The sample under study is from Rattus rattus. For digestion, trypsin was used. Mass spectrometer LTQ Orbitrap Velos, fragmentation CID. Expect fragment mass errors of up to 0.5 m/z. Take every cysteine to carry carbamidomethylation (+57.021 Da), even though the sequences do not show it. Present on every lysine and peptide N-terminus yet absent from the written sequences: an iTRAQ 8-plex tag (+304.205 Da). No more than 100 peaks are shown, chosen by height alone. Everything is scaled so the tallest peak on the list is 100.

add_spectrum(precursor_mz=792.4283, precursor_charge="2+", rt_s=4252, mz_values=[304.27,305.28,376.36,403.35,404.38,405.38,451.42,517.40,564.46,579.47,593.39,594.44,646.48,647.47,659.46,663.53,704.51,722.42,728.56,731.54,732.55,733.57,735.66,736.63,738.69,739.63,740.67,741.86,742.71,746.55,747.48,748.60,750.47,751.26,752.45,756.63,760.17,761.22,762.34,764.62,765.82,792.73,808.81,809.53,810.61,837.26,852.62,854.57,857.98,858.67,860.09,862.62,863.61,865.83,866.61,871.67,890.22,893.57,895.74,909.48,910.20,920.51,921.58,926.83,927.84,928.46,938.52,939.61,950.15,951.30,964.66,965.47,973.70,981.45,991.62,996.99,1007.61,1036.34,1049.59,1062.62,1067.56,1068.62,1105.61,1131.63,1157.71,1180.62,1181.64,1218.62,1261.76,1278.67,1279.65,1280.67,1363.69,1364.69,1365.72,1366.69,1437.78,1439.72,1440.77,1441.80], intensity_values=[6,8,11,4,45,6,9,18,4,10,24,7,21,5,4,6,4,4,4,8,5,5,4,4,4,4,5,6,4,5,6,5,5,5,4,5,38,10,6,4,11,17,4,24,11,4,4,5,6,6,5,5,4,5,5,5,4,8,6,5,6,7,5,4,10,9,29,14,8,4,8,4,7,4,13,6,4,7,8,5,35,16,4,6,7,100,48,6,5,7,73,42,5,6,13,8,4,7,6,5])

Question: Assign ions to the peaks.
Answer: 593.39 y5 | 722.42 y6 +E | 809.53 y7 +S | 938.52 y8 +E | 1067.56 y9 +E | 1180.62 y10 +L | 404.38 b1 +V | 517.40 b2 +L | 646.48 b3 +E | 862.62 b5 +ES | 991.62 b6 +E | 1062.62 b7 +A | 704.51 y6-H2O | 920.51 y8-H2O | 1049.59 y9-H2O | 1131.63 b8-H2O | 1278.67 b9-H2O | 376.36 a1 | 747.48 a4 | 594.44 y5+i | 647.47 b3+i | 810.61 y7+i | 939.61 y8+i | 1068.62 y9+i | 1181.64 y10+i

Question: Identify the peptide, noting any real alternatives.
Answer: VLEESEASFLR
Assignment confidence: very high
Alternative assignments: nothing close

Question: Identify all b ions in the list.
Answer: b1, b2, b3, b5, b6 and b7.

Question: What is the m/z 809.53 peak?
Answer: The signal at m/z 809.53 corresponds to y7, namely the last 7 residues (SEASFLR), charge 1+.

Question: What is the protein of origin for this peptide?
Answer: Traf3 interacting protein 2 (Traf3ip2, A0A8I5ZS21, Rattus norvegicus), residues 74 to 84.